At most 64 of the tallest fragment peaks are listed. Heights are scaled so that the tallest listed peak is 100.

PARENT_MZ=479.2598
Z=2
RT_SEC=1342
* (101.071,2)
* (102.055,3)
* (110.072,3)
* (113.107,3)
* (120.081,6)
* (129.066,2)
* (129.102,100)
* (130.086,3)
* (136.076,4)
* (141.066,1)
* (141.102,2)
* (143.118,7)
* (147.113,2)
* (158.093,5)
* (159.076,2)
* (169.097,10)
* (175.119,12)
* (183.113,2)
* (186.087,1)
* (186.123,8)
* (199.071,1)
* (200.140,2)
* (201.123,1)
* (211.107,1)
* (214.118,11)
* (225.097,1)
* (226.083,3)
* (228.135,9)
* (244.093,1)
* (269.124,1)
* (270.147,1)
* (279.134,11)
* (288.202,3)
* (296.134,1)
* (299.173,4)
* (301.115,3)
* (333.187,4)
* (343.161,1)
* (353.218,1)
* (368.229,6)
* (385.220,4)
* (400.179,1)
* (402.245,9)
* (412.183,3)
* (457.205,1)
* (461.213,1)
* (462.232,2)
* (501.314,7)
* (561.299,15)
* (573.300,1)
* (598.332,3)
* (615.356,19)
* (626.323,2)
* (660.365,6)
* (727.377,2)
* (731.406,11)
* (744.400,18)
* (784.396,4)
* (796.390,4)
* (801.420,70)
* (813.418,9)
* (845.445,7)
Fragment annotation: Imm-E 102.055, a(1)+ 129.102, y(1)-NH3+ 158.093, y(1)+ 175.119, a(2)+ 186.123, internal NI-CO 200.140, b(2)+ 214.118, internal EN-H2O 226.083, internal NI 228.135, internal EN 244.093, y(2)+ 288.202, internal GEN 301.115, b(3)+ 343.161, y(3)-NH3+ 385.220, internal GENV 400.179, y(3)+ 402.245, b(4)+ 457.205, y(4)+ 501.314, y(5)-NH3+ 598.332, y(5)+ 615.356, y(6)-NH3+ 727.377, y(6)+ 744.400, y(7)-NH3+ 784.396, y(7)+ 801.420
Likeliest peptide: [Carbamidomethyl]-VGENVNIR (0.85)
Precursor mass error: +1.2 ppm

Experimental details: The proteins underwent trypsin digestion. These are HCD spectra acquired on Q Exactive.